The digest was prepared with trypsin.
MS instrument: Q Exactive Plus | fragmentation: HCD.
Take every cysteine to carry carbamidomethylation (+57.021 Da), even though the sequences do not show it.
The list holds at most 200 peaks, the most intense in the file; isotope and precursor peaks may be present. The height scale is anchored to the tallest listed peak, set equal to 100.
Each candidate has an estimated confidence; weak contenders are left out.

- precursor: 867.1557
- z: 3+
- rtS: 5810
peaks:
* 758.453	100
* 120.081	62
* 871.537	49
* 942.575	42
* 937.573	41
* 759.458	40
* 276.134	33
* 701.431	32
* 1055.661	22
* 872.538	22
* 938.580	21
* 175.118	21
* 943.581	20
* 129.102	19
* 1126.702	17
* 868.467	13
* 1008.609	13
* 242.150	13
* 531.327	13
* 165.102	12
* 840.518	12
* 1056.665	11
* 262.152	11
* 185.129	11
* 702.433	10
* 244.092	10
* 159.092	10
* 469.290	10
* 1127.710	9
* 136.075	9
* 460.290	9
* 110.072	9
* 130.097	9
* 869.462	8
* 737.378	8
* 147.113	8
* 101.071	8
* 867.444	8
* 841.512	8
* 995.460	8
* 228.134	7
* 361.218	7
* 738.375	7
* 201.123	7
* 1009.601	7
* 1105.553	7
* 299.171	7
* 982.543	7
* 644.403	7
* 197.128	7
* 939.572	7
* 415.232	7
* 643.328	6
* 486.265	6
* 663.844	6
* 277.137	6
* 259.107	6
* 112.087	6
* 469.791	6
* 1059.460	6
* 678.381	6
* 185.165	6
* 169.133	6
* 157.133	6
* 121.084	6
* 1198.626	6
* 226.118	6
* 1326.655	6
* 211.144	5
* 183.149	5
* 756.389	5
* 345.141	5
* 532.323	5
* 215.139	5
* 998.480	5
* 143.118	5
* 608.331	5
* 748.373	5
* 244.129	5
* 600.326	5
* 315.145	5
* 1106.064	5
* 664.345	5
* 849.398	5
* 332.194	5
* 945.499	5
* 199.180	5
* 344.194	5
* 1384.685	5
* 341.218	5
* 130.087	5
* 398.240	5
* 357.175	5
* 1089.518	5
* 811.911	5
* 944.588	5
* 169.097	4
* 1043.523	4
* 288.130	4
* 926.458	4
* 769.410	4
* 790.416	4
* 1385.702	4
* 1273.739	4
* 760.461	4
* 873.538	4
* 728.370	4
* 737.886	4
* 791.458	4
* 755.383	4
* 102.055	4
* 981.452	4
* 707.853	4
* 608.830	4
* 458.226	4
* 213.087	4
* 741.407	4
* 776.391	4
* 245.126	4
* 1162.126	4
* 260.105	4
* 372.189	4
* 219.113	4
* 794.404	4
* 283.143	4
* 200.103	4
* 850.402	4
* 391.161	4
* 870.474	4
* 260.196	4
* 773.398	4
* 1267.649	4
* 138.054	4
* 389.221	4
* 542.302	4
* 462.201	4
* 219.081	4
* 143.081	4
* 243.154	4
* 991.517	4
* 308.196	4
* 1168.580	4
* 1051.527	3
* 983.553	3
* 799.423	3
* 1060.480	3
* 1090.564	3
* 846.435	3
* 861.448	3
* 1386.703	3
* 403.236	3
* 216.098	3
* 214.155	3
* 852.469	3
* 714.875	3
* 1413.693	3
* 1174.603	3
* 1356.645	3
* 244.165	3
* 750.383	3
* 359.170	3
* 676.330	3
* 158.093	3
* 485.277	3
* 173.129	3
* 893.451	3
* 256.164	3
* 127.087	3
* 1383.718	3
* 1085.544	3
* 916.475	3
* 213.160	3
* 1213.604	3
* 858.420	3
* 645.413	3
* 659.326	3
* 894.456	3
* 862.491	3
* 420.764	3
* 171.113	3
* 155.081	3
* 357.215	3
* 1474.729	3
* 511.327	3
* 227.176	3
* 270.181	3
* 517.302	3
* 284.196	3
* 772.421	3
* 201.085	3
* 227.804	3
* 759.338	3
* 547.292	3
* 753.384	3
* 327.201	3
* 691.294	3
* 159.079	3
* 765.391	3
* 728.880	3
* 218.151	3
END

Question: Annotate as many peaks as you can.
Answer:
  175.118 y1+ +R
  262.152 y2+ +S
  361.218 y3+ +V
  460.290 y4+ +V
  531.327 y5+ +A
  644.403 y6+ +I
  701.431 y7+ +G
  758.453 y8+ +G
  871.537 y9+ +L
  942.575 y10+ +A
  1055.661 y11+ +L
  1126.702 y12+ +A
  1273.739 y13+ +F
  242.150 b2+ +IQ
  357.175 b3+ +D
  485.277 b4+ +K
  756.389 b7+ +PSS
  982.543 b9+ +IL
  542.302 b10++ +T
  1198.626 b11+ +D
  663.844 b12++ +Q
  737.378 b13++ +F
  158.093 y1-NH3+
  245.126 y2-NH3+
  344.194 y3-NH3+
  728.370 b13-H2O++
  214.155 a2+
  143.118 internal-LG-CO
  157.133 internal-AL-CO
  171.113 internal-LG
  173.129 internal-SI-CO
  185.129 internal-AL
  197.128 internal-LT-H2O
  199.180 internal-IL-CO
  201.123 internal-SI
  215.139 internal-LT
  216.098 internal-QD-CO
  219.113 internal-FA
  227.176 internal-IL
  228.134 internal-LGG
  244.092 internal-QD
  244.129 internal-DK
  256.164 internal-ALA
  270.181 internal-AVV
  276.134 internal-QF
  284.196 internal-IAV
  299.171 internal-ALGG
  341.218 internal-LGGI
  345.141 internal-TDQ
  357.215 internal-AVVS
  372.189 internal-QDK
  391.161 internal-DQF
  403.236 internal-FALA
  458.226 internal-LTDQ
  462.201 internal-DQFA
  101.071 Imm-Q
  112.087 Imm-R-NH3
  120.081 Imm-F
  121.084 Imm-F 13C
  243.154 b2+ 13C
  277.137 internal-QF 13C
  664.345 b12++ 13C
  702.433 y7+ 13C
  737.886 b13++ 13C
  759.458 y8+ 13C
  760.461 y8+ 13C2
  872.538 y9+ 13C
  873.538 y9+ 13C2
  943.581 y10+ 13C
  944.588 y10+ 13C2
  983.553 b9+ 13C
  1056.665 y11+ 13C
  1127.710 y12+ 13C

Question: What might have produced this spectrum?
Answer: IQDKPSSILTDQFALALGGIAVVSR
Est. probability: 99%
Alternative assignments: none in contention

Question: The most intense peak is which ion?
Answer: The ion y8+ gives the peak at m/z 758.453; it corresponds to the last 8 residues (GGIAVVSR), charge 1+.